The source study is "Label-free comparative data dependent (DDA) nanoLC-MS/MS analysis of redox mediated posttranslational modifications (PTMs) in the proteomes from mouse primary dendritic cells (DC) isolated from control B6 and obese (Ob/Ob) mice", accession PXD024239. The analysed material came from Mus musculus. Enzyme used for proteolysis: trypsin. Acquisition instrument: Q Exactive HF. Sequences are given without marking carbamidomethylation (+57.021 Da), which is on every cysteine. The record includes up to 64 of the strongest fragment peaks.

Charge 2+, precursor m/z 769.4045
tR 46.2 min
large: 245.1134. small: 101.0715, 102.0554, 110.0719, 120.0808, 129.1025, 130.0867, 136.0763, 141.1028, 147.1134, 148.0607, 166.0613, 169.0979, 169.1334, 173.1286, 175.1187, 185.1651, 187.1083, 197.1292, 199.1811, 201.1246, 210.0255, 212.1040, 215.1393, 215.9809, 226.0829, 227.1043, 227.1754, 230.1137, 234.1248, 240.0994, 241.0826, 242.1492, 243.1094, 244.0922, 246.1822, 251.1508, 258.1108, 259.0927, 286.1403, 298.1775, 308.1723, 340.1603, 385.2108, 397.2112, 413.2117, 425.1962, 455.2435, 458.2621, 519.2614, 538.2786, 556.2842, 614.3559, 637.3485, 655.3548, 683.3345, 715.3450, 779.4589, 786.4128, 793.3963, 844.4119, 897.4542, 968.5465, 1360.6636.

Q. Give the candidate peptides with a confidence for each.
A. IHGFTVNQVTPVPE (99%)

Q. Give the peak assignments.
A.
* 101.0715 = immonium Q
* 102.0554 = immonium E
* 110.0719 = immonium H
* 120.0808 = immonium F
* 148.0607 = y1+
* 169.1334 = internal PV-CO
* 173.1286 = internal TV-CO
* 197.1292 = internal PV
* 201.1246 = internal TV
* 227.1043 = y2-H2O+
* 243.1094 = internal NQ
* 245.1134 = y2+
* 251.1508 = b2+
* 298.1775 = internal VTP
* 308.1723 = b3+
* 385.2108 = b7++
* 455.2435 = b4+
* 538.2786 = b5-H2O+
* 556.2842 = b5+
* 637.3485 = b6-H2O+
* 655.3548 = b6+
* 897.4542 = b8+

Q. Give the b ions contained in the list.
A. b2, b3, b4, b5, b6, b7 and b8.

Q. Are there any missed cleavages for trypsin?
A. None were missed.

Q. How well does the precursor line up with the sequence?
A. By calculation the m/z is 769.4041, which means an error of +0.5 ppm.